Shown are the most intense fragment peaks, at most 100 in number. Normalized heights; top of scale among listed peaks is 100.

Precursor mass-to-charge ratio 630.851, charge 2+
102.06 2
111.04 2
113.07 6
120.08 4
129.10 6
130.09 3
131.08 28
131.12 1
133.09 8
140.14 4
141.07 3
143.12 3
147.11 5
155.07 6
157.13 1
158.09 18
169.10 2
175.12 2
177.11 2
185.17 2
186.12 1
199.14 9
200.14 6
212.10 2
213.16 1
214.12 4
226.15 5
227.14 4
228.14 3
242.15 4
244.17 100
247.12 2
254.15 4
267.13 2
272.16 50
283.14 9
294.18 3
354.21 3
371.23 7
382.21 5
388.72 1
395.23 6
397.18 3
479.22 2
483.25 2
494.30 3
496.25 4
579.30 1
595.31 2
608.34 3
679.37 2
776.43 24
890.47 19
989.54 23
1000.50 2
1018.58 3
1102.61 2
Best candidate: [+57.0215]-TLVNPANVTFK (confidence 0.80) or other (confidence 0.20)
Peak identities:
244.17 a2
272.16 b2
131.08 a1
776.43 y7
989.54 y9
890.47 y8
283.14 internal-NPA
371.23 b3
129.10 y1-H2O
395.23 y3
147.11 y1
382.21 internal-VNPA
254.15 b2-H2O
120.08 imm F
214.12 internal-VN
608.34 y5
397.18 internal-NPAN
294.18 y2
494.30 y4
130.09 y1-NH3
212.10 internal-NP
483.25 internal-PANVT
185.17 internal-LV-CO
1102.61 y10
679.37 y6
169.10 internal-PA
388.72 y7++
186.12 internal-VN-CO
213.16 internal-LV

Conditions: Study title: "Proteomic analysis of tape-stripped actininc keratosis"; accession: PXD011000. Derived from Homo sapiens. Sample conditions: material: skin stratum corneum (tape strip); clinical group: normal skin. Protein cleavage by trypsin. Measured on Q Exactive (HCD).